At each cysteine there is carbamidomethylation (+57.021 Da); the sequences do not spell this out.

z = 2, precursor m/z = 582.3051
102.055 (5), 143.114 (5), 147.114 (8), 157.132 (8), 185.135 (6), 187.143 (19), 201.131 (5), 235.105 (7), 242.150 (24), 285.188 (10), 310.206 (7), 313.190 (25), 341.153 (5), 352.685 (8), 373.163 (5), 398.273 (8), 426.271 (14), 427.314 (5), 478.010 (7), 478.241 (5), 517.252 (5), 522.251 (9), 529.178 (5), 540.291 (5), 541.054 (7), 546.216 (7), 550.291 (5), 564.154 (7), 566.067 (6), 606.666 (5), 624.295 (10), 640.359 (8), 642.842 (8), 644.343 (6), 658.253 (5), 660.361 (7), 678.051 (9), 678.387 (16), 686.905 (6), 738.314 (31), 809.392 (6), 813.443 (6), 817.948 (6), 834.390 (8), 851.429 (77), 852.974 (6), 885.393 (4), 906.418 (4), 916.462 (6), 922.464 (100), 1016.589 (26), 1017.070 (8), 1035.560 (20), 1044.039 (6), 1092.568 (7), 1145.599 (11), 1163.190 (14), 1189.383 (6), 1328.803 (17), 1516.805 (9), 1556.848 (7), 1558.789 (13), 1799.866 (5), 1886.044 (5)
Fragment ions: y1+ +K = 147.114 | y5+ = 624.295 | y7+ +LN = 851.429 | y8+ +A = 922.464 | y9+ +I = 1035.560 | y10+ +G = 1092.568 | b3+ +AGI = 242.150 | b4+ +A = 313.190 | b5+ +L = 426.271 | b9+ = 916.462 | y7-NH3+ = 834.390
ID: AGIALNDNFTK
Certainty: 99%
PTMs: none
Chemical formula: C51H82N14O17
Error: -2.2 ppm
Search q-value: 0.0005
Observed mass: 1162.596 Da

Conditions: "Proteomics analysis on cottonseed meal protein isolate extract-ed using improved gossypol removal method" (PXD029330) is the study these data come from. The sample is from Gossypium hirsutum. The sample: material: cottonseed meal protein isolate; treatment: gossypol removal (phosphoric acid in ethanol). Proteolytic enzyme: trypsin. Measurements were performed with TripleTOF 6600 as the instrument.